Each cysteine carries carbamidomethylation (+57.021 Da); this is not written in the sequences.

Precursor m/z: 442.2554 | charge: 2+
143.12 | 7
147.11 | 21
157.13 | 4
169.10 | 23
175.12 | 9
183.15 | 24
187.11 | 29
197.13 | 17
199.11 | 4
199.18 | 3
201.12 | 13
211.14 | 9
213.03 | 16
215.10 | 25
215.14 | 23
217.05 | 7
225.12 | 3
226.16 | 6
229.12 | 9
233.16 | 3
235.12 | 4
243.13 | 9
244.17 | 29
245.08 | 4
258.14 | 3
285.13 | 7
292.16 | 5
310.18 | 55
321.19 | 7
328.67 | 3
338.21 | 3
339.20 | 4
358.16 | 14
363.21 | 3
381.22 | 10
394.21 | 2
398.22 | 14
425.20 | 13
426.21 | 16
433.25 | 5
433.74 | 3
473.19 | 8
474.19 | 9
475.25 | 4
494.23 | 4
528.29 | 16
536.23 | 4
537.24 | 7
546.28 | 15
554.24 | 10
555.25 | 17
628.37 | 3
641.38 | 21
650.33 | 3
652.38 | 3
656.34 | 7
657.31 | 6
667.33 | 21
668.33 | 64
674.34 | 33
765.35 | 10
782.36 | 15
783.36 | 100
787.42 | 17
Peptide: EILFHPK - 95%
PTMs: none
Molecular formula: C43H66N10O10
Mass error: -0.1 ppm
Matched intensity: 18%
Backbone bonds with an ion: 5 of 6
Annotated peaks:
- y2, 244.17
- a2, 215.14
- y1, 147.11
- y5, 641.38
- y4, 528.29
- y3, 381.22
- b2, 243.13
- y5^2, 321.19
- y2-H2O, 226.16
- precursor-H2O^2, 433.25
- y3-H2O, 363.21
- b3-H2O, 338.21
- b2-H2O, 225.12
- precursor-NH3^2, 433.74
Probably mixed in: VDLEDYK/2 at m/z 441.22, with b2 215.10, y2 310.18, y3 425.20, y4 554.24, y5 667.33, y6 782.36

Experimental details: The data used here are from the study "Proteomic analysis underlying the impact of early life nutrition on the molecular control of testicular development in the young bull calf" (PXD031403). Organism(s): Bos taurus. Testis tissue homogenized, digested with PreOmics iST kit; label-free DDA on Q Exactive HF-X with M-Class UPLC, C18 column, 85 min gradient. The proteins were cleaved with trypsin. Fragmentation | HCD.